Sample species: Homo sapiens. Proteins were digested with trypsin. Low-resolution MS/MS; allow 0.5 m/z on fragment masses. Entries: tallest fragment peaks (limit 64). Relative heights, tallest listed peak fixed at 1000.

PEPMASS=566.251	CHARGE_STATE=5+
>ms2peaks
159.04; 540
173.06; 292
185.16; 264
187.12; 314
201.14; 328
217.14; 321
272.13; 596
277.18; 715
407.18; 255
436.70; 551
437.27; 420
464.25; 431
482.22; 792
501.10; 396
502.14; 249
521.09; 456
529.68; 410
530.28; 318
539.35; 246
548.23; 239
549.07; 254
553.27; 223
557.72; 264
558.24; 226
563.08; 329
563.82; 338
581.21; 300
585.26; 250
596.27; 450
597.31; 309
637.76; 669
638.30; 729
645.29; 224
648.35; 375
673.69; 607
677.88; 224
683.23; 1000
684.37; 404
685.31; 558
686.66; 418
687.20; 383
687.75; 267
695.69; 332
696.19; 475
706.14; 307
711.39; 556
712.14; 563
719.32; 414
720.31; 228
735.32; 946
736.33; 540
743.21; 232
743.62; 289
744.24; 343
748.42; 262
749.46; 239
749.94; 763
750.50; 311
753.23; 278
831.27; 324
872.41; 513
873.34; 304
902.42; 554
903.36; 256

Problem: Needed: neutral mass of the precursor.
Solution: Using (m/z − 1.00728) × 5, the mass is 2826.219 Da.

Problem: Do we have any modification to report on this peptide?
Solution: Yes. What should be reported: carbamidomethylation on C9.

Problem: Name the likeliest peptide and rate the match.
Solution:
#1 GGHTEVDNC[Carbamidomethyl]RYTYSEWHSFTQPR - 0.99

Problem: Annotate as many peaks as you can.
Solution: 159.04 [immonium W], 272.13 [y2], 482.22 [b5], 501.10 [y4], 553.27 [a6], 563.82 [b10²⁺], 581.21 [b6], 645.29 [b11²⁺], 648.35 [y5], 695.69 [b12²⁺], 719.32 [y11²⁺], 735.32 [y6], 736.33 [y6 iso1], 749.94 [y17³⁺], 872.41 [y7], 873.34 [y7 iso1]

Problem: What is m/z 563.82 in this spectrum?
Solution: m/z 563.82 is b10²⁺: the first 10 residues (GGHTEVDNCR), charge 2+.

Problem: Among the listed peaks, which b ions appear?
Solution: b5, b6, b10, b11 and b12.

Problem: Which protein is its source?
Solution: Desmocollin-2 (DSC2, Q02487), residues 811 to 833 (not unique: other genes encoding it, 1).